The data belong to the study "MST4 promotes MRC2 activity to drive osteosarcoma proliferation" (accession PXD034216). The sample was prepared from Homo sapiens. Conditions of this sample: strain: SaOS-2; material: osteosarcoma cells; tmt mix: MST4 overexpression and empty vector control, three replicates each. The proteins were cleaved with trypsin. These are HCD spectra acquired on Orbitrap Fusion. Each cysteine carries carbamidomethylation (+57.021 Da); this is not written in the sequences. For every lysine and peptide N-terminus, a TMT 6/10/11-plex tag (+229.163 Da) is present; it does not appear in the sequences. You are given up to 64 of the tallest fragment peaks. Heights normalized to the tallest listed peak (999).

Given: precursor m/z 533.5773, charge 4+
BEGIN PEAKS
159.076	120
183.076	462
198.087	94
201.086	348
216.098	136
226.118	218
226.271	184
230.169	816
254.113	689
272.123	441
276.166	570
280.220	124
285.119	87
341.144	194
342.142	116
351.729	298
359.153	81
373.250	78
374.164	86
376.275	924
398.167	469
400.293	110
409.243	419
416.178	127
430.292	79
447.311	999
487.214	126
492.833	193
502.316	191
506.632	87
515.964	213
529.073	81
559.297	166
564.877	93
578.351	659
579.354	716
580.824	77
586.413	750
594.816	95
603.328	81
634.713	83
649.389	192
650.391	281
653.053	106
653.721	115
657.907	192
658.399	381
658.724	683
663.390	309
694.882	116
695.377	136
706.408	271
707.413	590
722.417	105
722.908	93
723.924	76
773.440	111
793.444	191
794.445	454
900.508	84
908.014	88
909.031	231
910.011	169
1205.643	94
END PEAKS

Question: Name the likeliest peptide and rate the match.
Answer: KDDGENAKPIK (firm)

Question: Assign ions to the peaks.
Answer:
ion	m/z
cleaved tag	230.169
b2^2	351.729
y1	376.275
b3^2	409.243
b8^3	515.964
precursor-18^4	529.073
b6^2	559.297
y6^2	564.877
y3	586.413
b7^2	594.816
y8-17^2	649.389
y8^2	657.907
y9-18^2	706.408
b8^2	773.440

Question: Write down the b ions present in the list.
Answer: b2, b3, b6, b7 and b8.

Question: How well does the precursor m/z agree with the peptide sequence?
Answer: -0.9 ppm, based on a calculated m/z of 533.5778.